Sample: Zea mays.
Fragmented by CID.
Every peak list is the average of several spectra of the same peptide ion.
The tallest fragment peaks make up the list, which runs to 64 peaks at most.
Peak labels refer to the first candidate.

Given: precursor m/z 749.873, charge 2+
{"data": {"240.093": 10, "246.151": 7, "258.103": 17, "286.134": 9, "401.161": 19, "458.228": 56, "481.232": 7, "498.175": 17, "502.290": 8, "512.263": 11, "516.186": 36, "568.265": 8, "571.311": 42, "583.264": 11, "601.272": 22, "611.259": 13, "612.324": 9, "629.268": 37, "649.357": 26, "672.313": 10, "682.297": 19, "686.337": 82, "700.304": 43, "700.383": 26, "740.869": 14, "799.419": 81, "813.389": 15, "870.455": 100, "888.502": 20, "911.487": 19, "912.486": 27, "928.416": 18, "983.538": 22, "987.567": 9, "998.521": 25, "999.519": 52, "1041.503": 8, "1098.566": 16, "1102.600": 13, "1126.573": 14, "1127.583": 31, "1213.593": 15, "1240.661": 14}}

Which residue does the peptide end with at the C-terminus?
Arginine (R)

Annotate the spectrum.
246.151 y2, 286.134 b3, 401.161 b4, 458.228 y4, 498.175 b5-H2O, 516.186 b5, 571.311 y5, 601.272 a6, 611.259 b6-H2O, 629.268 b6, 672.313 a7, 682.297 b7-H2O, 686.337 y6, 700.304 b7, 799.419 y7, 813.389 b8, 870.455 y8, 928.416 b9, 983.538 y9, 1041.503 b10, 1098.566 y10, 1213.593 y11

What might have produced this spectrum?
DGLDDLALDIPDAR
Confidence in the match: high, 99%
Alternative assignments: -

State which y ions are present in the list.
y2, y4, y5, y6, y7, y8, y9, y10 and y11.

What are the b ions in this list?
b3, b4, b5, b6, b7, b8, b9 and b10.

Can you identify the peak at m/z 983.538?
The signal at m/z 983.538 corresponds to y9, namely the last 9 residues (LALDIPDAR), charge 1+.